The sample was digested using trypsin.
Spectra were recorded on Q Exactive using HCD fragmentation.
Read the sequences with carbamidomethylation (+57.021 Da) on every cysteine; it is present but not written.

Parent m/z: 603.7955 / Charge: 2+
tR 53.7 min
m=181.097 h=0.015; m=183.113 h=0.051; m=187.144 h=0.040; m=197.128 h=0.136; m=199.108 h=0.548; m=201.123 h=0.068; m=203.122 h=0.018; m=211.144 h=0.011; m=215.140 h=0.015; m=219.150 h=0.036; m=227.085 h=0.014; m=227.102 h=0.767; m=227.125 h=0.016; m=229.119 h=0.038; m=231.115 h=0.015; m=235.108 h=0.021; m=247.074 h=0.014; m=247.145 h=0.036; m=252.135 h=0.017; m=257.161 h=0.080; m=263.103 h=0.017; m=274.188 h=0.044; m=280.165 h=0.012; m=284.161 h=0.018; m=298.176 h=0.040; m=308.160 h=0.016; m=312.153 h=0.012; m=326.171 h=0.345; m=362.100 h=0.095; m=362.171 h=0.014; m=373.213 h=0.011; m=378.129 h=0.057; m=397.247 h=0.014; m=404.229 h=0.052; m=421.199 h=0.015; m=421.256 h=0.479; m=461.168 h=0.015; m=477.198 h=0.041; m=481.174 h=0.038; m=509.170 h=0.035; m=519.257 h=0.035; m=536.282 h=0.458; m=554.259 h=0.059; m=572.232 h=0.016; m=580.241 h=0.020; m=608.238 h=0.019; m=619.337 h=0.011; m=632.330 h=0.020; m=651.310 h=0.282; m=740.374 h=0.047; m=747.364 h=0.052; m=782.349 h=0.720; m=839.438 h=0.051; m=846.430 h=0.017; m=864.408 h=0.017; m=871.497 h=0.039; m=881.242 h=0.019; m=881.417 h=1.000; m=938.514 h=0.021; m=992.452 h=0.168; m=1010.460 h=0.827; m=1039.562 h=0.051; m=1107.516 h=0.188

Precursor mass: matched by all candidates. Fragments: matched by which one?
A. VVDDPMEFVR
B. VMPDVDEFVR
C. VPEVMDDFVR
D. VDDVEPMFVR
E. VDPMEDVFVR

Pick C, VPEVMDDFVR. Matched b and y ions by option: 4 for A, 5 for B, 11 for C, 4 for D and 6 for E.

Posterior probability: 0.99
Ions assigned:
y7: 881.42
y8: 1010.46
internal PE: 227.10
y6: 782.35
internal PE-CO: 199.11
y3: 421.26
y4: 536.28
b3: 326.17
y5: 651.31
y9: 1107.52
y8-H2O: 992.45
b2: 197.13
internal MDD: 362.10
y2-NH3: 257.16
internal EV-CO: 201.12
y9^2+: 554.26
internal DDF: 378.13
y3-NH3: 404.23
y2: 274.19
internal DDFV: 477.20
a3: 298.18
internal EV: 229.12
internal FV-CO: 219.15
internal FV: 247.15
internal MDDF: 509.17
y4-NH3: 519.26
internal DF-CO: 235.11
internal VM-CO: 203.12
internal DF: 263.10
b3-H2O: 308.16
internal VM: 231.12
internal VMDD: 461.17
internal MD: 247.07
internal DFV: 362.17